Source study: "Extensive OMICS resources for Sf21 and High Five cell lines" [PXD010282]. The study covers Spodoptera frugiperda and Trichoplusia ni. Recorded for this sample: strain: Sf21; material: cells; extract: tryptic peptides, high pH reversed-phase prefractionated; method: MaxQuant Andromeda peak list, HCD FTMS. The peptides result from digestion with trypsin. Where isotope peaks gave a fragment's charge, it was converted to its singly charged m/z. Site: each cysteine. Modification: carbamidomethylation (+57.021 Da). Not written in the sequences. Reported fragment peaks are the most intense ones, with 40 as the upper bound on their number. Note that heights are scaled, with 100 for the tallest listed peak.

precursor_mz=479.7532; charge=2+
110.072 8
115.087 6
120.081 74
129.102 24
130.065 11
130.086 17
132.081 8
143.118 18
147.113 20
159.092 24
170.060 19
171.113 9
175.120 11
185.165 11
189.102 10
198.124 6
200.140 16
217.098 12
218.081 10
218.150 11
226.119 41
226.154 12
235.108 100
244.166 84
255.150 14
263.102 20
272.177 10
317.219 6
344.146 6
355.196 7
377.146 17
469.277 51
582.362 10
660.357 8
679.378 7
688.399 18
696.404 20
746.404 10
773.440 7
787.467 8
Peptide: N[+0.9840]FNLPQPK
ID confidence: very strong
PTMs: deamidation on N1
Calculated mass: 957.4920 Da
Error: -0.1 ppm
Cleavages seen: 5 of 7
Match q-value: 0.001
Measured neutral mass: 957.492 Da
Order not shown by the fragments: N1-F2, P5-Q6
Assignments: 147.113 y1+ | 244.166 y2+ | 469.277 y4+ | 582.362 y5+ | 696.404 y6+ | 263.102 b2+ | 377.146 b3+ | 129.102 y1-H2O+ | 130.086 y1-NH3+ | 226.154 y2-H2O+ | 355.196 y3-NH3+ | 679.378 y6-NH3+ | 235.108 a2+ | 198.124 int(PQ-CO) | 226.119 int(PQ) | 120.081 immonium F